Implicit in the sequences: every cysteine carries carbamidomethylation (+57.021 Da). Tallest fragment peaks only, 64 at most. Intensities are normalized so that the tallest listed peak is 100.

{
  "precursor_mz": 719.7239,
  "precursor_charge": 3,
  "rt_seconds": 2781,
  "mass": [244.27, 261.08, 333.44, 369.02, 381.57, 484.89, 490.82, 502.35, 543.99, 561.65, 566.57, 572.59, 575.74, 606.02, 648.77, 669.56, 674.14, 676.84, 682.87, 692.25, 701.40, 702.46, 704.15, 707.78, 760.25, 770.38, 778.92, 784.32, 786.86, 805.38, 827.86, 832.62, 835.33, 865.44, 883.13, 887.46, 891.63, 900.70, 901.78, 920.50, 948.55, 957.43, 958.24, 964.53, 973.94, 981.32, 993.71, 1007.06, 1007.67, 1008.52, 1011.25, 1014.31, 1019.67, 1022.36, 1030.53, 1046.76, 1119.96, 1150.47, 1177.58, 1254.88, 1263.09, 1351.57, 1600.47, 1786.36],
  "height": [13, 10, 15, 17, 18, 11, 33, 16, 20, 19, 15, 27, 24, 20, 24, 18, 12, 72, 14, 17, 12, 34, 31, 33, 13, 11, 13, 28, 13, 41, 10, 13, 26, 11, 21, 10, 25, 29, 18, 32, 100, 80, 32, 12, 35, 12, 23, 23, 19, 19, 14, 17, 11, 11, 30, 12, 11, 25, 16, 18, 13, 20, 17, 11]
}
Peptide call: IPYKYSLDGISN[Deamidated]TFSIIPK (99%)
Modifications: deamidation on N12 | Calculated mass: 2156.1405 Da | Error: +4.3 ppm | Explained intensity: 44% | Bond coverage: 13 of 18 | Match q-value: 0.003 | From protein: Formate acetyltransferase (C8U37_10827, A0A2T5IKY9) | Organism: Trichococcus patagoniensis | Residues whose order the peaks leave open: Y3-K4, S6-L7, G9-I10, S15-I16, P18-K19
Annotation: 244.27 = y2 +PK; 704.15 = y6; 805.38 = y7 +T; 920.50 = y8 +N[Deamidated]; 1177.58 = y11 +GIS; 973.94 = y17(2+); 1022.36 = y18(2+) +P; 502.35 = b4; 333.44 = b5(2+) +Y; 865.44 = b7 +SL; 490.82 = b8(2+) +D; 1150.47 = b10 +GI; 575.74 = b10(2+); 676.84 = b12(2+) +SN[Deamidated]; 1600.47 = b14 +TF; 900.70 = b16(2+) +SI; 957.43 = b17(2+) +I; 835.33 = b15-H2O(2+); 948.55 = b17-H2O(2+)

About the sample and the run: Derived from Trichococcus patagoniensis. The sample: strain: DSM 18806T; material: cells; treatment: growth at 30 °C; extract: French press lysate, in-gel tryptic digest; fraction: gel slice a. Enzymatic digestion was performed using trypsin. These are CID spectra acquired on LTQ Orbitrap. Fragment tolerance: 0.5 m/z.